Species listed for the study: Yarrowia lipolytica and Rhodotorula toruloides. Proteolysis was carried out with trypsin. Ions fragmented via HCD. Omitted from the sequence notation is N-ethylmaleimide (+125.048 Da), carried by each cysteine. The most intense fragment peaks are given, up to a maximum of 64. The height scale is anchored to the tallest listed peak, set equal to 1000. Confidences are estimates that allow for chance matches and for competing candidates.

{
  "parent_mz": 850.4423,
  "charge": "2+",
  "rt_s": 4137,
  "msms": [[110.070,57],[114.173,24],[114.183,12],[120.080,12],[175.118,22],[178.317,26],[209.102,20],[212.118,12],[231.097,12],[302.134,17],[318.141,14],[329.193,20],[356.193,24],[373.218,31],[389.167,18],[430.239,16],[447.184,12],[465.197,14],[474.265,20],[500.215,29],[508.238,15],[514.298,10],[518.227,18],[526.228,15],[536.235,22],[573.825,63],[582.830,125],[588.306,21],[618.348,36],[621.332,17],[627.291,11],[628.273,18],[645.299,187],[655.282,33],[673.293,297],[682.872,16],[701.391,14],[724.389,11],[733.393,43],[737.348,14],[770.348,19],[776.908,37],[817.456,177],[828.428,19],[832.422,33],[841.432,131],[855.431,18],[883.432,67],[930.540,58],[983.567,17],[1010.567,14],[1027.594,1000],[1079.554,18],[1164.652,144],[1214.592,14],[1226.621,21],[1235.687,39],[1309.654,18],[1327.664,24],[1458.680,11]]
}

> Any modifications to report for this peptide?
None.

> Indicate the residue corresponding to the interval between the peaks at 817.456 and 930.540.
It works out to 113.084, which fits leucine or isoleucine (L/I) (residue mass 113.084).

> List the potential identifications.
1. FSTEAHPLPVFTPTR - 0.99

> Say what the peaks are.
110.070 -> H immonium, 120.080 -> F immonium, 175.118 -> y1, 209.102 -> internal-AH, 231.097 -> internal-TE, 302.134 -> internal-TEA, 318.141 -> b3-18, 356.193 -> y3-17, 373.218 -> y3, 389.167 -> internal-STEA, 447.184 -> b4-18, 465.197 -> b4, 474.265 -> y4, 508.238 -> a5, 514.298 -> y9^2+, 518.227 -> b5-18, 536.235 -> b5, 573.825 -> y10-18^2+, 582.830 -> y10^2+, 618.348 -> y11^2+, 621.332 -> y5, 645.299 -> a6, 655.282 -> b6-18, 673.293 -> b6, 682.872 -> y12^2+, 724.389 -> y13-18^2+, 733.393 -> y13^2+, 770.348 -> b7, 776.908 -> y14^2+, 817.456 -> y7, 841.432 -> precursor-18^2+, 855.431 -> a8, 883.432 -> b8, 930.540 -> y8, 1010.567 -> y9-17, 1027.594 -> y9, 1079.554 -> b10, 1164.652 -> y10, 1226.621 -> b11, 1235.687 -> y11, 1309.654 -> b12-18, 1327.664 -> b12